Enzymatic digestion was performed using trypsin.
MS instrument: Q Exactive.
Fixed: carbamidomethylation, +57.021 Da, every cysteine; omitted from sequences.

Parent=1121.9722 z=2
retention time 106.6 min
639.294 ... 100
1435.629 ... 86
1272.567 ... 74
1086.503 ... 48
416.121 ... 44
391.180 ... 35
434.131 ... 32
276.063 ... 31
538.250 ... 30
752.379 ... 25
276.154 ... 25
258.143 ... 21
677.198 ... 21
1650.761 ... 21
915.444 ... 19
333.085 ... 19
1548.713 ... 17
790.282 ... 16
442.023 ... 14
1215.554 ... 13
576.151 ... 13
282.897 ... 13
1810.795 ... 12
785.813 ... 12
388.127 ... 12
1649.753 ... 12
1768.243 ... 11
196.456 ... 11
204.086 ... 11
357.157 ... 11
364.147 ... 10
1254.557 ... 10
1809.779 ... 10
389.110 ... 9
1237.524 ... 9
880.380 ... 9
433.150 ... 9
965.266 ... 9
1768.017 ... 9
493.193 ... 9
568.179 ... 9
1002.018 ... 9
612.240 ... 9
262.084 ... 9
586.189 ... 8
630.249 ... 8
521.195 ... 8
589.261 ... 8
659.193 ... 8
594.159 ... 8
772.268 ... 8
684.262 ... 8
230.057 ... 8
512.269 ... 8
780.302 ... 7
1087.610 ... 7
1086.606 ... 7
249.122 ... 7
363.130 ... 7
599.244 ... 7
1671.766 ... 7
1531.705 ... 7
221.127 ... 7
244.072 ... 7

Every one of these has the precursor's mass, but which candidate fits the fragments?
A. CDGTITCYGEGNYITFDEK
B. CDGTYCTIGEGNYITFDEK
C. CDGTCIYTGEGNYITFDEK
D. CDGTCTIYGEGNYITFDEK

(D)

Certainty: 0.99
Peak annotations:
* 221.127 = internal TF-28
* 244.072 = internal TC-18
* 249.122 = internal TF
* 258.143 = y2-18
* 262.084 = internal TC
* 276.063 = b2
* 276.154 = y2
* 333.085 = b3
* 363.130 = internal TCT
* 364.147 = internal TFD
* 391.180 = y3
* 416.121 = b4-18
* 434.131 = b4
* 493.193 = internal TFDE
* 538.250 = y4
* 576.151 = b5-18
* 594.159 = b5
* 639.294 = y5
* 677.198 = b6-18
* 752.379 = y6
* 790.282 = b7-18
* 915.444 = y7
* 1086.503 = y9
* 1215.554 = y10
* 1254.557 = y11-18
* 1272.567 = y11
* 1435.629 = y12
* 1548.713 = y13
* 1649.753 = y14
* 1650.761 = y14+i
* 1809.779 = y15
* 1810.795 = y15+i